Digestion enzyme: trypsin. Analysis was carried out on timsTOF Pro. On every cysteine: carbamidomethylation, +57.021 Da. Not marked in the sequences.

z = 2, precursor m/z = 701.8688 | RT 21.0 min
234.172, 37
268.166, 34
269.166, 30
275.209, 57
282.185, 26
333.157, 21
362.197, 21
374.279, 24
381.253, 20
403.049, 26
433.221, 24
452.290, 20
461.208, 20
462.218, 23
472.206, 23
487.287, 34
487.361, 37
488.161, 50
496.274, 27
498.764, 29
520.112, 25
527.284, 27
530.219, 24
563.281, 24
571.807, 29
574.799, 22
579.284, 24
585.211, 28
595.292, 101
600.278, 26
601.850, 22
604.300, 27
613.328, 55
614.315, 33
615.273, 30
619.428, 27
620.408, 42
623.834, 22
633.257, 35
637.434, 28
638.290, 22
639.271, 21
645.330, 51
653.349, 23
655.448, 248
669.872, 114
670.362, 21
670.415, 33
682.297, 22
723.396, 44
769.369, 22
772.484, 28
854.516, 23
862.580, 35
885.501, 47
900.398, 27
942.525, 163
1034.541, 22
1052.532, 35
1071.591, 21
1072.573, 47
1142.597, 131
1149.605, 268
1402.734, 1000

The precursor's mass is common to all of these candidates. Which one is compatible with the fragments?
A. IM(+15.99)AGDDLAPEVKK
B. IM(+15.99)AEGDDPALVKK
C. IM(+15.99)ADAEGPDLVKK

Select B (IM(+15.99)AEGDDPALVKK).

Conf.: 0.99
Ion assignments:
1402.734,precursor
655.448,y6
942.525,y9
1142.597,y11
669.872,precursor-CH4SO^2
275.209,y2
613.328,y12-CH4SO^2
645.330,y12^2
885.501,y8
487.361,y4
633.257,b6
268.166,b3-CH4SO
571.807,y11^2
527.284,y10-H2O^2
374.279,y3
381.253,int(PALV)
461.208,b4